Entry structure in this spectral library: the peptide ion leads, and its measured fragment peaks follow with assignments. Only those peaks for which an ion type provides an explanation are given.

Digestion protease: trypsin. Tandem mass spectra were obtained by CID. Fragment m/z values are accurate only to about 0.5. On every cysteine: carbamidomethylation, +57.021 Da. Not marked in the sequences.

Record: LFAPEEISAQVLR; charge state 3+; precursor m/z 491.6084
{233.0, 24} a2
{288.1, 63} y2
{293.7, 24} y5++
{337.2, 47} y6++
{387.2, 49} y3
{393.4, 20} y7++
{400.7, 36} b7++
{444.3, 83} b8++
{479.9, 69} b9++
{515.2, 100} y4
{543.9, 24} b10++
{571.2, 53} y10++
{586.1, 40} y5
{593.1, 48} b11++
{606.7, 66} y11++
{649.5, 25} b12++
{673.1, 75} y6
{674.1, 24} y6 M+1
{687.1, 50} b6
{688.1, 25} b6 M+1
{800.1, 33} b7
Conf.: 99%

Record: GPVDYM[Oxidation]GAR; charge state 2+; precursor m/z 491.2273
{154.9, 19} b2
{254.0, 16} b3
{303.0, 19} y3
{369.0, 24} b4
{414.2, 16} y7++
{450.2, 33} y4
{462.6, 23} y8++
{481.9, 90} precursor-H2O++
{613.0, 32} y5
{728.1, 100} y6
{729.1, 39} y6 M+1
Conf.: 99%

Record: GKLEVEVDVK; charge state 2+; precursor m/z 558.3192
{186.1, 17} b2
{246.1, 66} y2
{281.1, 13} b3-H2O
{299.1, 12} b3
{460.2, 11} y4
{527.1, 10} b5
{548.9, 64} precursor-H2O++
{589.1, 12} y5
{656.0, 9} b6
{688.2, 26} y6
{755.3, 11} b7
{817.1, 35} y7
{818.2, 20} y7 M+1
{870.2, 100} b8
{871.2, 62} b8 M+1
{930.2, 51} y8
{931.3, 29} y8 M+1
{969.2, 12} b9
Conf.: 99%